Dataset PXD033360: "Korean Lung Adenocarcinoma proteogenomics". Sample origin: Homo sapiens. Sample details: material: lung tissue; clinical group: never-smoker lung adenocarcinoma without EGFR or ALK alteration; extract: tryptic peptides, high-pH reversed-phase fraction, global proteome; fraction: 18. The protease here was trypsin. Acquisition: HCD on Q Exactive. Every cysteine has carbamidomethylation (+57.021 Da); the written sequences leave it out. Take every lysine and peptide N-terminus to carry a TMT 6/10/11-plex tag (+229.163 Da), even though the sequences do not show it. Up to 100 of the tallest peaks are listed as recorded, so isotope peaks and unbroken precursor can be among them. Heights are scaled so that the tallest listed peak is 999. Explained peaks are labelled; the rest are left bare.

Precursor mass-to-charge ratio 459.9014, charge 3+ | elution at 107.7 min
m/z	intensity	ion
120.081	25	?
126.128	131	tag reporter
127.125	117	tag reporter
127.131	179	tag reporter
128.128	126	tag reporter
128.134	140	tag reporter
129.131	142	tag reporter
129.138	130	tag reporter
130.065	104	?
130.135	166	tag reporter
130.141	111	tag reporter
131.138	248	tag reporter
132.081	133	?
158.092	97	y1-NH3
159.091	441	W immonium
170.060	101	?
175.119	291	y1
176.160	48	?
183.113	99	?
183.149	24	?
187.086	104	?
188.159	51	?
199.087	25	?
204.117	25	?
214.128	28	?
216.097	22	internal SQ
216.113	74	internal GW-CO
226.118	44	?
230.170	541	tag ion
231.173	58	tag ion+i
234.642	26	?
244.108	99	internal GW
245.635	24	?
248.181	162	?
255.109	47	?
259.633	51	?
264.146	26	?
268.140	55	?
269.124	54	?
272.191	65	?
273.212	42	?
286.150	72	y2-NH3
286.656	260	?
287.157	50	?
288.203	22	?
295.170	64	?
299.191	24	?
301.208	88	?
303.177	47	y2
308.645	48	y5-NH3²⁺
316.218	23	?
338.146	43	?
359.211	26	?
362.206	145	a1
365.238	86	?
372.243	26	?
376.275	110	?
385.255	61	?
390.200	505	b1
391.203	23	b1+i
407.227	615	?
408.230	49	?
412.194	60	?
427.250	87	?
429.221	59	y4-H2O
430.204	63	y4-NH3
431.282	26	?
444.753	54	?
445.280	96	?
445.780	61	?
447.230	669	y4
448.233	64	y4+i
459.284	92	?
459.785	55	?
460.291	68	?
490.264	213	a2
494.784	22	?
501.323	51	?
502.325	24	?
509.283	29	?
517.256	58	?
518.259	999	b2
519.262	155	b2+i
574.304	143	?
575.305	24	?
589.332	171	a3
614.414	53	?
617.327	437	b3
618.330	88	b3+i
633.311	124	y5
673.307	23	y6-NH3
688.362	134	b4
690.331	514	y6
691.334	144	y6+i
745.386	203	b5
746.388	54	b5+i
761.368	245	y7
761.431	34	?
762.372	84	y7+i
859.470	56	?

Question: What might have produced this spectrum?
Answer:
1. CQVAGWGSQR: 0.99

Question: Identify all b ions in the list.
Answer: b1, b2, b3, b4 and b5.

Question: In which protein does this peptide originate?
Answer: Azurocidin (AZU1, P20160), residues 149 to 158.

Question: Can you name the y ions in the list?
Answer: y1, y2, y4, y5, y6 and y7.